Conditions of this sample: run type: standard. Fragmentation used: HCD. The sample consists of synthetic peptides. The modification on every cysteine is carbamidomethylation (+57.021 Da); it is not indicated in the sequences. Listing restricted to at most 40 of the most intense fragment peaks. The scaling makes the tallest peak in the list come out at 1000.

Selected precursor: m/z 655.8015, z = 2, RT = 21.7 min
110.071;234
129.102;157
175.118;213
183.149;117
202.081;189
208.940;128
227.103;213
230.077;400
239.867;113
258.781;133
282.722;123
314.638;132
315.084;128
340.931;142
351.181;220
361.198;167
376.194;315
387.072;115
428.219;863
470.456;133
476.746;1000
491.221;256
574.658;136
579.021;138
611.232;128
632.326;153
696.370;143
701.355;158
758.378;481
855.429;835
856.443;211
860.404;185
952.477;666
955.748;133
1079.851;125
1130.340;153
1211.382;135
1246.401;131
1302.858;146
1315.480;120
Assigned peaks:
175.118 → y1 +R
376.194 → y3 +NS
491.221 → y4 +D
701.355 → y6 +PI
351.181 → y6²⁺
758.378 → y7 +G
855.429 → y8 +P
428.219 → y8²⁺
952.477 → y9 +P
476.746 → y9²⁺
230.077 → b2 +DN
202.081 → a2
227.103 → EP internal
First choice: DNEPPGPIDNSR (prob. 99%)
Modifications: none
Elemental formula: C53H83N17O22
Explained intensity: 60%
Bonds covered: 8 of 11
Observed mass: 1309.588 Da
Residues whose order the peaks leave open: D1-N2, P7-I8, N10-S11